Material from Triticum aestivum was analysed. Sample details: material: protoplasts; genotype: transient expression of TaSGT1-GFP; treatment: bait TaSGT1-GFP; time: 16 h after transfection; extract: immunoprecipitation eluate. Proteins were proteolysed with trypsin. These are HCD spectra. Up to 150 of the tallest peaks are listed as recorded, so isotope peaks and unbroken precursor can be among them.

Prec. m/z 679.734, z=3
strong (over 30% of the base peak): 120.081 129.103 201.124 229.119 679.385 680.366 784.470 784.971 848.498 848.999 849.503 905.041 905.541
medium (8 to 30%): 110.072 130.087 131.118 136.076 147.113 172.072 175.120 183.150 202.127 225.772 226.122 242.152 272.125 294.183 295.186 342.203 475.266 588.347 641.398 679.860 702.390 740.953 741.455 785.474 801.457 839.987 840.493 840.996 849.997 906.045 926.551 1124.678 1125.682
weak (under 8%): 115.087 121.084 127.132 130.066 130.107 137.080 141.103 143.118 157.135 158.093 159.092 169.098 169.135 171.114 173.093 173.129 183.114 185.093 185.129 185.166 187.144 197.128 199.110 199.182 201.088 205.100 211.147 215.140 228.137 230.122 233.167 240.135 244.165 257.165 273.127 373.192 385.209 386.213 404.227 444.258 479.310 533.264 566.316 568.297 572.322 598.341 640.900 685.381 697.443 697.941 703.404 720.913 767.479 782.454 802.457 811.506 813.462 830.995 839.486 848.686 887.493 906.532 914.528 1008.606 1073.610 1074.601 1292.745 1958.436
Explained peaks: int LA-CO at 157.135, y1-NH3 at 158.093, y1 at 175.120, int PI-CO at 183.150, int LA at 185.129, a2 at 201.124, a2 13C at 202.127, int PI at 211.147, int NL at 228.137, b2 at 229.119, b2 13C at 230.122, int LQ at 242.152, b3 at 342.203, y3-H2O at 386.213, y3 at 404.227, int SSLR at 444.258, y4 at 475.266, y5 at 588.347, y11++ at 640.900, y12++ at 697.443, y12++ 13C at 697.941, y6 at 702.390, y13++ at 740.953, y13++ 13C at 741.455, y14++ at 784.470, y14++ 13C at 784.971, y14++ 13C2 at 785.474, y7 at 801.457, y7 13C at 802.457, y15-H2O++ at 839.486, y15-NH3++ at 839.987, y15-NH3++ 13C at 840.493, y15-NH3++ 13C2 at 840.996, y15++ at 848.498, y15++ 13C at 848.999, y15++ 13C2 at 849.503, y16++ at 905.041, y16++ 13C at 905.541, y16++ 13C2 at 906.045, y10 at 1124.678, y10 13C at 1125.682
First choice: DLLQSSLRPILVNLAQTR
ID confidence: very high, 99%
PTMs: none | Intensity explained: 57% | Cleavages seen: 13 of 17 | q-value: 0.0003 | Precursor neutral mass: 2036.180 Da | Order not shown by the fragments: D1-L2, P9-L11, Q16-T17